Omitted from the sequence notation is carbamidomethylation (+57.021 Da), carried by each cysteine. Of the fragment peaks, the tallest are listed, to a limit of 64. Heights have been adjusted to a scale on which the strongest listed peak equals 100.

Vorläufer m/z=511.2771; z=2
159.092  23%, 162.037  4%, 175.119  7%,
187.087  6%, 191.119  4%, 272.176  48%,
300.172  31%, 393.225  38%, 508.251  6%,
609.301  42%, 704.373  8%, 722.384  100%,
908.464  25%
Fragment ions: y1 +R = 175.119 | y3 +AF = 393.225 | y4 +D = 508.251 | y5 +T = 609.301 | y6 +L = 722.384 | y7 +W = 908.464 | b2 +IW = 300.172 | y6-H2O = 704.373 | a2 = 272.176 | imm. W = 159.092
Candidates:
1. IWLTDAFR - 0.99
Monoisotopic mass: 1020.5393 Da | Backbone bonds with an ion: 6 of 7 | Order not fixed by the main ion series: A6-F7

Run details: Log-phase biomass pooled from duplicate cultures; SDS/HEPES lysis, DTT/iodoacetamide, magnetic bead (SP3-like) cleanup, overnight trypsin digestion; reverse-phase LC-MS/MS on a Q Exactive, technical triplicate injections, spectral counting. Digestion was done with trypsin. The measurements were made on Q Exactive.